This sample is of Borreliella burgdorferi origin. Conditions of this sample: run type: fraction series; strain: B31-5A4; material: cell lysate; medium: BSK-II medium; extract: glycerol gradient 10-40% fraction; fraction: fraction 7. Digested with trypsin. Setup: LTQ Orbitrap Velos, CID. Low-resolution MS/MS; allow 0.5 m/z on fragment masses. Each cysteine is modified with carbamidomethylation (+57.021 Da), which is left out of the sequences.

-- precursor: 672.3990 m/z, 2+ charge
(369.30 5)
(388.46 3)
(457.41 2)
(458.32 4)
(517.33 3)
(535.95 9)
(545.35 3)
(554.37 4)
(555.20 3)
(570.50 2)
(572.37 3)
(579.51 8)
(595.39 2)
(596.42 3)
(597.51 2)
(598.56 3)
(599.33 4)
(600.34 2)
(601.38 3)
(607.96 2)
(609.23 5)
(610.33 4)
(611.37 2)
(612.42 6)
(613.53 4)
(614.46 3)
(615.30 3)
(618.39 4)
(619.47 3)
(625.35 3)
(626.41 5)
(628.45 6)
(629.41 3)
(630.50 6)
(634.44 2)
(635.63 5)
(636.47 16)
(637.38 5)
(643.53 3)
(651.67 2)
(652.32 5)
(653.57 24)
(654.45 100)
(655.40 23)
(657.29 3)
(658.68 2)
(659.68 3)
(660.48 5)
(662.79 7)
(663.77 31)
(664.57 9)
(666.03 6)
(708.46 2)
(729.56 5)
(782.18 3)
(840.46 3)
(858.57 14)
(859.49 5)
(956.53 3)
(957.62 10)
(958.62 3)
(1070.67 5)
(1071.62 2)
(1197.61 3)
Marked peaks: y3 +KLK at 388.46, y4 +E at 517.33, y5 +L at 630.50, y6 +V at 729.56, y7 +E at 858.57, y8 +V at 957.62, y9 +L at 1070.67, y9++ at 535.95, b5 at 615.30, b8 +VLE at 956.53, y5-H2O at 612.42, y7-H2O at 840.46, b3-H2O at 369.30, a4 at 458.32, parent-H2O++ at 663.77, y7 M+1 at 859.49, y8 M+1 at 958.62, y9 M+1 at 1071.62
Proposed sequence: WSLVEVLEKLK - secure
PTMs: none; Molecular formula: C64H106N14O17; Share of listed intensity explained: 27%; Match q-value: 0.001; Protein's organism: Borreliella burgdorferi; Measured neutral mass: 1342.783 Da